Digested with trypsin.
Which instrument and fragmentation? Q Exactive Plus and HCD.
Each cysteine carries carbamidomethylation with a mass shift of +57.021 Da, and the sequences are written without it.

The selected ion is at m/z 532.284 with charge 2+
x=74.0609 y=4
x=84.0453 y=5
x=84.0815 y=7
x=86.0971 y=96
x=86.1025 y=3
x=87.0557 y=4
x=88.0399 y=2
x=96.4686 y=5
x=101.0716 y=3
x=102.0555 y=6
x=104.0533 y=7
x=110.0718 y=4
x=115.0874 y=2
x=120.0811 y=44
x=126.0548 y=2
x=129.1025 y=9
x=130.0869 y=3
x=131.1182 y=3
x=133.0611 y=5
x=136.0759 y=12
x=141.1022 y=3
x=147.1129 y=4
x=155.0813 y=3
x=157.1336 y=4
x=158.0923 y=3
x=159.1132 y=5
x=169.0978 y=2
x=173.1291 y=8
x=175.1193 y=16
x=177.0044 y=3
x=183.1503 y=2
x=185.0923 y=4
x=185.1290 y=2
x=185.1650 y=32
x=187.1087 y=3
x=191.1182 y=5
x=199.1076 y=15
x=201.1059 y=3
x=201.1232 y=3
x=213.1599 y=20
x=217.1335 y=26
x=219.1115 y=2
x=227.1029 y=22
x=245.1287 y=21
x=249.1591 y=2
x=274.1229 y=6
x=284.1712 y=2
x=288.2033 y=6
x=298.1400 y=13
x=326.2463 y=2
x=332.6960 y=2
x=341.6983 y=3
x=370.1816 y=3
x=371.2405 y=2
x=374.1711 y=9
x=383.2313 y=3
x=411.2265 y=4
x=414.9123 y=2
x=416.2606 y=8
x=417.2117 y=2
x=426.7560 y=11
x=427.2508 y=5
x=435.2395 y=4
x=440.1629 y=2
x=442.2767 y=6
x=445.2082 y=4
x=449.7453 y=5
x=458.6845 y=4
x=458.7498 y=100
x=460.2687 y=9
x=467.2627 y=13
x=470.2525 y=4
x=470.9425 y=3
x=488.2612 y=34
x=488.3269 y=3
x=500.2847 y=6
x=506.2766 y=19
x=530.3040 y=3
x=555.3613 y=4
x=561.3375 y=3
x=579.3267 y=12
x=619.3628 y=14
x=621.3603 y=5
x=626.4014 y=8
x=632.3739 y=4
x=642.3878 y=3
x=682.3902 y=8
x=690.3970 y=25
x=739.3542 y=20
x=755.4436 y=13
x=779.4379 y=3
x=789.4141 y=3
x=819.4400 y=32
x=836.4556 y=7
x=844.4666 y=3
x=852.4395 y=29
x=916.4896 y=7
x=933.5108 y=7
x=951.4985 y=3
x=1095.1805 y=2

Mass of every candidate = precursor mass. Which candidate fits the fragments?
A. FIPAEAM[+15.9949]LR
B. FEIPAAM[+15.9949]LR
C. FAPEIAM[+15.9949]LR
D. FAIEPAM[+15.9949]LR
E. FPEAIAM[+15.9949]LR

Which one? E, FPEAIAM[+15.9949]LR. Ion matches (b and y): 6 for A, 6 for B, 9 for C, 7 for D and 12 for E.

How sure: near certain, 99%
Annotated peaks:
imm(E-18) 84.0453
imm(L/I) 86.0971
imm(E) 102.0555
imm(M) 104.0533
imm(F) 120.0811
int AI-28 157.1336
y1-17 158.0923
y1 175.1193
int AI 185.1290
int PE-28 199.1076
a2 217.1335
int PE 227.1029
b2 245.1287
y2 288.2033
int PEA 298.1400
y3-64 371.2405
b3 374.1711
int PEAI 411.2265
a4 417.2117
y3 435.2395
y4-64 442.2767
b4 445.2082
y8-18^2 449.7453
y8^2 458.7498
precursor-64^2 500.2847
y4 506.2766
y5-64 555.3613
y5 619.3628
y6-64 626.4014
y6 690.3970
y7-64 755.4436
y7 819.4400
y8 916.4896